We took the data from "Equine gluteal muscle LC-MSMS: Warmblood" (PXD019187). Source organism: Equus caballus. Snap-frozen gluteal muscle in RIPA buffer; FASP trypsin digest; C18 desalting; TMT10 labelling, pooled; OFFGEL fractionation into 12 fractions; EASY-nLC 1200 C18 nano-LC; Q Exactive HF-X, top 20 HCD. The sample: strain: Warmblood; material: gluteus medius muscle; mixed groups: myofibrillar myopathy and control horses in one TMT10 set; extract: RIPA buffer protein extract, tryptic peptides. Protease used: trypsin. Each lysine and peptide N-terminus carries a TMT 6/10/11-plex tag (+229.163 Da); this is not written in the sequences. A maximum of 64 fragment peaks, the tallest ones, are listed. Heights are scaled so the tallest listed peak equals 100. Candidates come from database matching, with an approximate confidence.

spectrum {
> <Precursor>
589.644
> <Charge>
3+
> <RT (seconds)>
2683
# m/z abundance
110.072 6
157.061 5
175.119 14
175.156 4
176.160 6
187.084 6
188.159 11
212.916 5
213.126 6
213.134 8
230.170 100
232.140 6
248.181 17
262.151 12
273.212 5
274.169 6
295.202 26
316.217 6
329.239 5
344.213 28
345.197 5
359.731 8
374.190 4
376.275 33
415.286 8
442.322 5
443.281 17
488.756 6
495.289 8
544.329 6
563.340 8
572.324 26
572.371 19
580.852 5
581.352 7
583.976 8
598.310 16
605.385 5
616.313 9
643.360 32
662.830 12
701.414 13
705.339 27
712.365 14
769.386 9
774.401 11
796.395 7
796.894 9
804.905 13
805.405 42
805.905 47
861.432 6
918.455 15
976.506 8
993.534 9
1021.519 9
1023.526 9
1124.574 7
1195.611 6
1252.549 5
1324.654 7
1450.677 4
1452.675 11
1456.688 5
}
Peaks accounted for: 376.275 = y1 +K, 295.202 = y3++ +GR, 993.534 = y7, 1124.574 = y8 +M, 1195.611 = y9 +A, 598.310 = y9++, 1324.654 = y10 +E, 662.830 = y10++, 712.365 = y11++ +V, 344.213 = b1 +N, 443.281 = b2 +V, 572.324 = b3 +E, 643.360 = b4 +A, 774.401 = b5 +M, 861.432 = b6 +S, 918.455 = b7 +G, 572.371 = y3-NH3, 701.414 = y4-NH3, 976.506 = y7-NH3, 488.756 = y7-NH3++, 316.217 = a1, 415.286 = a2, 544.329 = a3, 583.976 = prec-NH3+++, 230.170 = whole tag
First choice: NVEAMSGMEGRK
Chance of being right: 99%
Formula: C67[13C]8H129N19[15N]2O23S2
Calculated monoisotopic mass: 1765.9221 Da
Intensity explained: 53%
Bond coverage: 9 of 11
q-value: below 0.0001
Taxon: Equus caballus
Measured neutral mass: 1765.910 Da
Order not fixed by the main ion series: M8-E9, G10-R11